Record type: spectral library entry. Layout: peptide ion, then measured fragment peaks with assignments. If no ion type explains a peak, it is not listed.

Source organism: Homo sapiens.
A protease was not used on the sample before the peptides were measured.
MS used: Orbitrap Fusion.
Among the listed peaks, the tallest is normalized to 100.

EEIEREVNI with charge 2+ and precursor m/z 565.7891
132.102 16 y1
229.119 22 y2-NH3
231.098 26 a2
241.082 18 b2-H2O
259.093 21 b2
630.360 22 y5
639.310 31 b5-H2O
741.391 29 y6-H2O
742.377 31 y6-NH3
758.370 25 a6
759.402 71 y6
768.354 74 b6-H2O
786.372 70 b6
857.437 36 a7
867.423 43 b7-H2O
872.487 100 y7
885.435 32 b7
971.481 21 a8
981.464 54 b8-H2O
982.452 69 b8-NH3
999.469 26 b8
Confidence in the match: confident, 99%